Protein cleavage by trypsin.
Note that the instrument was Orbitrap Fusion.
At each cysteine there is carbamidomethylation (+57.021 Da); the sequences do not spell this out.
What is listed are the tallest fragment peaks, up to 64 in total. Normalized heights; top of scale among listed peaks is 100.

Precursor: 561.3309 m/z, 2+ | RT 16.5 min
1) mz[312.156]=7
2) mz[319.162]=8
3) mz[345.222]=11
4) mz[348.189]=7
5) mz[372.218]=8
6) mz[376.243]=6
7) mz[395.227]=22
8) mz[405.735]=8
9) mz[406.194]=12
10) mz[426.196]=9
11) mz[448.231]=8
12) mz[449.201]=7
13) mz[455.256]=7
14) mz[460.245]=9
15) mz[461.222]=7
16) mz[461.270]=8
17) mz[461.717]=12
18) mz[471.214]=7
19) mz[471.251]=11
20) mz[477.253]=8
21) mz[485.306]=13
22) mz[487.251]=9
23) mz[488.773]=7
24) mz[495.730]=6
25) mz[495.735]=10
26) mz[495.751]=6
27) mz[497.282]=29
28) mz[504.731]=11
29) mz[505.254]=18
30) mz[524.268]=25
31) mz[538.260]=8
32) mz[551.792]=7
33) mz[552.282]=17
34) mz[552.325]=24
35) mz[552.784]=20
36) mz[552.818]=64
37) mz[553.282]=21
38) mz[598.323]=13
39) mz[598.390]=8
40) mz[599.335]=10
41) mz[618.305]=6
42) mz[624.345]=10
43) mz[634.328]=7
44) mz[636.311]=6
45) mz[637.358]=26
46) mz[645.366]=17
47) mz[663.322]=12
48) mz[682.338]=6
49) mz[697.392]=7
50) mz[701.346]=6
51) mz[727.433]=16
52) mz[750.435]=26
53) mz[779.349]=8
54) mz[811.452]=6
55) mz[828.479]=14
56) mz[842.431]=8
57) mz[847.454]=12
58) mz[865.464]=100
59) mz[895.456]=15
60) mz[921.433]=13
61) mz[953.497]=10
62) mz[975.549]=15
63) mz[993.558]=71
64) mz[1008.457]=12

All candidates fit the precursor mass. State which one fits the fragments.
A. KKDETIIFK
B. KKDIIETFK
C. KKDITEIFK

The answer is KKDIIETFK, option B. Totals of matched b and y ions: 7 for A, 13 for B and 9 for C.

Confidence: secure
Annotation:
ion	m/z
y7	865.464
y8	993.558
prec-NH3++	552.818
y8++	497.282
y5	637.358
y6	750.435
y4	524.268
prec-H2O++	552.325
y3	395.227
b6	727.433
b8	975.549
b7	828.479
b4	485.306
y7-H2O	847.454
b3	372.218
b5	598.390
b7-H2O++	405.735
y8-NH3++	488.773
b7-NH3	811.452